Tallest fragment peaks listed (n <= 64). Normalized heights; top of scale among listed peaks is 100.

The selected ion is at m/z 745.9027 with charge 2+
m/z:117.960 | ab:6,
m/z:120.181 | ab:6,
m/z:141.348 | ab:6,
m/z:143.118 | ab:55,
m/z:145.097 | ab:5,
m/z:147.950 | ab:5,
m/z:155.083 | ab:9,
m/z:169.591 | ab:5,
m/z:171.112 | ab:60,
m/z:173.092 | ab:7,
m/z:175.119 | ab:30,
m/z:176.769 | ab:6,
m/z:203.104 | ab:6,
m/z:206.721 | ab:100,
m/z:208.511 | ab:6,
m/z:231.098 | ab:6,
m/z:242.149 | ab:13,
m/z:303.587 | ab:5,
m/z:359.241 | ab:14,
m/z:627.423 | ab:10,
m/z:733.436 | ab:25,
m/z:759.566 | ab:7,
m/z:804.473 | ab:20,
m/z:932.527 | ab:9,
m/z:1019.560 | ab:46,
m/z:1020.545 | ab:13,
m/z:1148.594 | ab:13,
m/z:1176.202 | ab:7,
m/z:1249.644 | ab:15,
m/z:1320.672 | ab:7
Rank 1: AVATESQANFIAIR [high, 99%]
Mods: none; Chemical formula: C65H107N19O21; Theoretical neutral mass: 1489.7889 Da; Precursor mass error: +1.3 ppm; Share of listed intensity explained: 65%; Bond coverage: 9 of 13; Observed mass: 1489.791 Da
Peak identities: 143.118 a2, 145.097 internal-AT-CO, 155.083 internal-AT-H2O, 171.112 b2, 173.092 internal-AT, 175.119 y1, 203.104 internal-TE-CO, 231.098 internal-TE, 242.149 b3, 359.241 y3, 733.436 y6, 804.473 y7, 932.527 y8, 1019.560 y9, 1148.594 y10, 1249.644 y11, 1320.672 y12

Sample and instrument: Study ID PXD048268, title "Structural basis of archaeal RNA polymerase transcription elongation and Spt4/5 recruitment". Derived from Pyrococcus furiosus. The sample: strain: HisOnly; material: His-tag affinity eluate from cell lysate; genotype: plasmid expressing 6xHis-tag only; treatment: pulldown bait: His-tag only (control); time: 12 hours growth; medium: half-strength SME with yeast extract, peptone, pyruvate; setting: 95 °C, anaerobic. The sample was digested using trypsin. Instrument = Q Exactive HF.